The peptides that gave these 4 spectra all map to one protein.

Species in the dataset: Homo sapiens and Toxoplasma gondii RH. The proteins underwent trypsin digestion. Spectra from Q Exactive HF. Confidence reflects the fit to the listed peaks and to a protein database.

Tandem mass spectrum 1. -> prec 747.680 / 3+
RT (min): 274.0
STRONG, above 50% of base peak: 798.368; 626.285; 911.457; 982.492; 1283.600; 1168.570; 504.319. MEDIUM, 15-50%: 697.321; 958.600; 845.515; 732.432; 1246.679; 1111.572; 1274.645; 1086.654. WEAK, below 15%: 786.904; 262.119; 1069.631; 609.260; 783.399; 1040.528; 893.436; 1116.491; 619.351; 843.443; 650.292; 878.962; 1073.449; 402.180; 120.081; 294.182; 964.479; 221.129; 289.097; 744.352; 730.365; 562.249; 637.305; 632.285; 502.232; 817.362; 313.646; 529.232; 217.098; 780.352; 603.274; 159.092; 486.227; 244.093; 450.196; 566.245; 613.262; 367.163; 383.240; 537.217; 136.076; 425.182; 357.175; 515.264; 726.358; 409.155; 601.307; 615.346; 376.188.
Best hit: FNYSADFLDWALTAPGC(cam)HR (confidence 99%)
Peak identities: y(4) 529.232; y(5) +P 626.285; y(5) 2+ 313.646; y(6) +A 697.321; y(7) +T 798.368; y(8) +L 911.457; y(9) +A 982.492; y(10) +W 1168.570; y(11) +D 1283.600; b(2) +FN 262.119; b(3) +Y 425.182; y(5)-NH3 609.260; y(7)-H2O 780.352; y(8)-H2O 893.436; y(9)-H2O 964.479; int(DFL) 376.188; imm(F) 120.081; imm(Y) 136.076; imm(W) 159.092
Likely interfering peptide: TFC(cam)QLILDPIFK, charge 2, m/z 747.91; its peaks: y(2) 294.182; b(3) 409.155; y(4) 504.319; b(4) 537.217; y(6) 732.432; y(7) 845.515; y(8) 958.600; y(9) 1086.654

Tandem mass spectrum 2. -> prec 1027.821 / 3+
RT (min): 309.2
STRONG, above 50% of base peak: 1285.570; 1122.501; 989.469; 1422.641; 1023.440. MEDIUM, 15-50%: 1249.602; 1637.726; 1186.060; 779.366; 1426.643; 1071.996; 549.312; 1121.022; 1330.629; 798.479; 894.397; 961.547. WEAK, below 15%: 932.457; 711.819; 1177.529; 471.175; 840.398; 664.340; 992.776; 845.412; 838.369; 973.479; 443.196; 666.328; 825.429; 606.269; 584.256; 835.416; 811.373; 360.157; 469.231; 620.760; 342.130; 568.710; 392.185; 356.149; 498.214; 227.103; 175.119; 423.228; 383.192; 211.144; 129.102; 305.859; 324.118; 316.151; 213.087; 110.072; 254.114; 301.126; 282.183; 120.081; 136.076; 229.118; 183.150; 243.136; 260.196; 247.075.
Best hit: DPEELKEVYDLLSQHYVEDDDNLFR (confidence 99%)
Peak identities: y(1) +R 175.119; y(4) +NLF 549.312; y(5) +D 664.340; y(6) +D 779.366; y(7) +D 894.397; y(8) +E 1023.440; y(9) +V 1122.501; y(10) +Y 1285.570; y(11) +H 1422.641; y(11) 2+ 711.819; y(13) +SQ 1637.726; y(15) 2+ +LL 932.457; y(18) 2+ +VYD 1121.022; y(20) 2+ +KE 1249.602; y(24) 3+ 989.469; b(2) +DP 213.087; b(3) +E 342.130; b(4) +E 471.175; b(5) +L 584.256; b(11) 2+ 666.328; y(23)-NH3 2+ 1426.643; b(3)-H2O 324.118; int(PE) 227.103; int(EV) 229.118; int(EL) 243.136; int(EVY) 392.185; int(PEEL) 469.231; imm(H) 110.072; imm(F) 120.081; imm(Y) 136.076

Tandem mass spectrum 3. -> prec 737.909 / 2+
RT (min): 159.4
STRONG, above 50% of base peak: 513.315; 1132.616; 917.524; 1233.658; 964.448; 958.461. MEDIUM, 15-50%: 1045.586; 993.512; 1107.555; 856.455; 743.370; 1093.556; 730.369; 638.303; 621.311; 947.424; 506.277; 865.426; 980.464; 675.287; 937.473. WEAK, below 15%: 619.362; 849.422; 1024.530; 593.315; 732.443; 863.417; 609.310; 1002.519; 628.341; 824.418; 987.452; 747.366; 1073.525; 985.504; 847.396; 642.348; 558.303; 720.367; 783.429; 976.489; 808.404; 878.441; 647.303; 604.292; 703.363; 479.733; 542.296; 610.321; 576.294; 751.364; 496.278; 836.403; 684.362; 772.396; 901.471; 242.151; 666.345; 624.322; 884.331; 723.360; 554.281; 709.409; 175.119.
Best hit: GALTSQGQLISLMR (confidence 99%)
Peak identities: y(1) +R 175.119; y(4) +SLM 506.277; y(5) +I 619.362; y(6) +L 732.443; y(8) +GQ 917.524; y(9) +Q 1045.586; y(10) +S 1132.616; y(11) +T 1233.658; b(3) +GAL 242.151; b(8) 743.370; b(9) +L 856.455; y(10)-NH3 2+ 558.303

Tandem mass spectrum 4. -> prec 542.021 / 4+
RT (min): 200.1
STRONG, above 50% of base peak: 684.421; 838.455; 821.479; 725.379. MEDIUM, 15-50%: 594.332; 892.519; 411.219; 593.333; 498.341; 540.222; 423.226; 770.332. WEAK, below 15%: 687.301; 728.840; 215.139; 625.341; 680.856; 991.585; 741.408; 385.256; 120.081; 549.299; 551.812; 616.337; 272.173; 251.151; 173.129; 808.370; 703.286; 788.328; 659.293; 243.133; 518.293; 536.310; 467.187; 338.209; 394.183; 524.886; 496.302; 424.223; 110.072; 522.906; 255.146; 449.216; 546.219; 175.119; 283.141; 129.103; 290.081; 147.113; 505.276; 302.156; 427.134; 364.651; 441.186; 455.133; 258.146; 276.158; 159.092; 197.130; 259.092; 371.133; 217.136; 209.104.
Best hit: LHC(cam)EFTQEEVAHWLLPR (confidence 99%)
Peak identities: y(1) +R 175.119; y(2) +P 272.173; y(3) +L 385.256; y(4) +L 498.341; y(5) +W 684.421; y(6) +H 821.479; y(7) +A 892.519; y(8) +V 991.585; y(8) 2+ 496.302; y(10) 2+ +EE 625.341; b(2) +LH 251.151; b(4) +C(cam)E 540.222; b(5) +F 687.301; y(2)-NH3 255.146; y(9)-H2O 2+ 551.812; y(10)-H2O 2+ 616.337; y(11)-NH3 2+ 680.856; b(6)-H2O 770.332; int(AH) 209.104; int(EE) 259.092; int(C(cam)E) 290.081; imm(H) 110.072; imm(F) 120.081; imm(W) 159.092

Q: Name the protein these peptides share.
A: Glycylpeptide N-tetradecanoyltransferase (BN1205_039310, A0A125YVL3, Toxoplasma gondii).

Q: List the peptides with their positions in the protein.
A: GALTSQGQLISLMR (53-66), DPEELKEVYDLLSQHYVEDDDNLFR (132-156), FNYSADFLDWALTAPGCHR (157-175), LHCEFTQEEVAHWLLPR (329-345).

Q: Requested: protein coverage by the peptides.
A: The peptides include 75 of the 463 residues of the protein (16%).